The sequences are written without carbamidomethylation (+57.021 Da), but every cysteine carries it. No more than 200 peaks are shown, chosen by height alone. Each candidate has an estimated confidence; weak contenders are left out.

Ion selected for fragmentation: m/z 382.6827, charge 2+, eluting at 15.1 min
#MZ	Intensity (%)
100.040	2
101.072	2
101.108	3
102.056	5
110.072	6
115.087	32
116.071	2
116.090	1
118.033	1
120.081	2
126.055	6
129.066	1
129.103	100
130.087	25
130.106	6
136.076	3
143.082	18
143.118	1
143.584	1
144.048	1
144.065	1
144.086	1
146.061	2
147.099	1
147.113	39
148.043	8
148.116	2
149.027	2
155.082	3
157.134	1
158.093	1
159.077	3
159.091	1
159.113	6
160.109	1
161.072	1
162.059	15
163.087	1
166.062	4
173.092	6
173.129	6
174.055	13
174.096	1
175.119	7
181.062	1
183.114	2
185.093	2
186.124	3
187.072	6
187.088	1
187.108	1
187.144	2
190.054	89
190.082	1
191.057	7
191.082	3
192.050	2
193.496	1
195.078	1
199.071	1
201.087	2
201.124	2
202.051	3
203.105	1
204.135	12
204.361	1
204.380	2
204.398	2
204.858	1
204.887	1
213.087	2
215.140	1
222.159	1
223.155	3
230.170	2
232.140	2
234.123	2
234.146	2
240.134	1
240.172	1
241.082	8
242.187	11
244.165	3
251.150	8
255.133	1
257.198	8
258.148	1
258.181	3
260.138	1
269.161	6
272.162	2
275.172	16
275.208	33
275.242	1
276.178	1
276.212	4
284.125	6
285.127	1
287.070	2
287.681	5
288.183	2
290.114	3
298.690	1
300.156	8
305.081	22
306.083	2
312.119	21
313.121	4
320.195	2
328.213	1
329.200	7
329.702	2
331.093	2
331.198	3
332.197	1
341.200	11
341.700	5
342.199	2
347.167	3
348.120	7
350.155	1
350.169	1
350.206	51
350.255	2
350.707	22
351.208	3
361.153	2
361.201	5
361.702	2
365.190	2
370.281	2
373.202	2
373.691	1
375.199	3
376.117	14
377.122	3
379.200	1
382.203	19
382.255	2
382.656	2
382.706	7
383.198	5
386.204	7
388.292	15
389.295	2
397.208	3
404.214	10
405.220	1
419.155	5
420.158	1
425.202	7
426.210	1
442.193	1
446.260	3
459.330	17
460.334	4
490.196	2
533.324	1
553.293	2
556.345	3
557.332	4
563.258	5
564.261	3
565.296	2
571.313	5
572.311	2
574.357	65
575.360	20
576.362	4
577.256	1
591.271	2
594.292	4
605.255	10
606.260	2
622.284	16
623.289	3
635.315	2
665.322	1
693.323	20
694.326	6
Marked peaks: 147.11 y(1), 204.14 y(2), 275.17 y(3), 404.21 y(4), 622.28 y(5), 693.32 y(6), 347.17 y(6) 2+, 143.08 b(2), 361.15 b(3), 490.20 b(4), 129.10 y(1)-H2O, 130.09 y(1)-NH3, 186.12 y(2)-H2O, 187.11 y(2)-NH3, 258.15 y(3)-NH3, 386.20 y(4)-H2O, 605.26 y(5)-NH3, 115.09 a(2), 419.16 internal AW(+31.99)E, 101.11 immonium K, 102.06 immonium E, 159.09 immonium W, 116.09 a(2) iso1, 130.11 y(1)-H2O iso1, 148.12 y(1) iso1, 276.18 y(3) iso1, 405.22 y(4) iso1, 420.16 internal AW(+31.99)E iso1, 606.26 y(5)-NH3 iso1, 623.29 y(5) iso1, 694.33 y(6) iso1
Sequences that fit:
1. AAW(+31.99)EAGK 90%
Modified residues: dioxidation on W3 | Calculated mass: 763.3501 Da | Precursor error: +1.0 ppm | Share of listed intensity explained: 31% | Source protein: Acetyl-CoA acetyltransferase, mitochondrial (ACAT1, P24752) | Location: 224-230 | Protein's organism: Homo sapiens | Order not fixed by the main ion series: none

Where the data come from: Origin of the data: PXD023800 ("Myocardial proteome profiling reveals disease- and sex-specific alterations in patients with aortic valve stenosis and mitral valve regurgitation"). Origin (species): Homo sapiens. Recorded for this sample: run type: pooled QC; method: Q Exactive HF-X, label-free data-dependent acquisition, unfractionated. The digest was prepared with trypsin. Fragmentation = HCD.